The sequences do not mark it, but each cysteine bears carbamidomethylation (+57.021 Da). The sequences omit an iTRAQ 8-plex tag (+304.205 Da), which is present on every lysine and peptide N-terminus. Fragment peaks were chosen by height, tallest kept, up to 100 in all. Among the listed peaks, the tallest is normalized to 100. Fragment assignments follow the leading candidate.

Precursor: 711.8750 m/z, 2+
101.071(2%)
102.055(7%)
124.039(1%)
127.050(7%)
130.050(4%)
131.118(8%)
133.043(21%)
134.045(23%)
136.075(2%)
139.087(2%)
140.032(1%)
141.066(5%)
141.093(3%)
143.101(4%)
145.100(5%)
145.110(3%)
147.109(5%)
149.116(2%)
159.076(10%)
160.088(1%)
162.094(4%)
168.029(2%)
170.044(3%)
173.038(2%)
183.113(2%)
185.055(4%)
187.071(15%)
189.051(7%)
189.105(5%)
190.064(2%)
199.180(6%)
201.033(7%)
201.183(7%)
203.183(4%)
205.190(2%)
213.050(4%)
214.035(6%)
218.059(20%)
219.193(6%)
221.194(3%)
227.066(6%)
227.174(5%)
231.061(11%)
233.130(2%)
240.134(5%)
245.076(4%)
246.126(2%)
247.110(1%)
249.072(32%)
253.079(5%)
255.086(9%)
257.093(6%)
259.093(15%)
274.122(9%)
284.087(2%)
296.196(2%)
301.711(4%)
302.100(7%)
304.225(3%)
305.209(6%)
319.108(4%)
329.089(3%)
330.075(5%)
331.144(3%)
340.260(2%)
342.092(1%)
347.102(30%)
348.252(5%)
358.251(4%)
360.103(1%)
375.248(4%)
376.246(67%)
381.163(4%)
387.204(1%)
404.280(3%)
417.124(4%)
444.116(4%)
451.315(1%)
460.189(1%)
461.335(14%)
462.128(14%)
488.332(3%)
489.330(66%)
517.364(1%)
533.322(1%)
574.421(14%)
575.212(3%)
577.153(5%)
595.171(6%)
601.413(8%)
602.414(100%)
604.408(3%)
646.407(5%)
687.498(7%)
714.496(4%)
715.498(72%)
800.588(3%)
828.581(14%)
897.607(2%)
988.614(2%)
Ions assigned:
Imm-E	102.055
Imm-C(cam)	133.043
y1	134.045
internal GE-28	159.076
internal GE	187.071
internal CG-28	190.064
internal LL-28	199.180
internal CG	218.059
internal ED-18	227.066
internal LL	227.174
y2-18	231.061
internal ED	245.076
internal LC-28	246.126
y2	249.072
internal LC	274.122
cleaved tag	305.209
internal CGE-18	329.089
internal LCG	331.144
internal LLL	340.260
internal CGE	347.102
a1	348.252
y3-18	360.103
b1	376.246
internal LLC	387.204
y4-18	417.124
a2	461.335
internal CGED	462.128
b2	489.330
a3	574.421
y5-18	577.153
y5	595.171
b3	602.414
b4	715.498
a5	800.588
b5	828.581
b6	988.614
Candidates:
  ALLLLCGEDD (prob. 99%)
Mods: only the fixed ones; Precursor error: -1.7 ppm; Share of listed intensity explained: 71%; Bonds covered: 8 of 9; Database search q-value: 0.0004; Taxon: Homo sapiens; Precursor neutral mass: 1421.735 Da

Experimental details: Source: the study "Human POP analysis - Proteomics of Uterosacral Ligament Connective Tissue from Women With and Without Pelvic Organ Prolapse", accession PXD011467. The sample material stems from Homo sapiens. Sample conditions: material: uterosacral ligament connective tissue. Protein digestion was performed with trypsin. The instrument in this experiment was Q Exactive.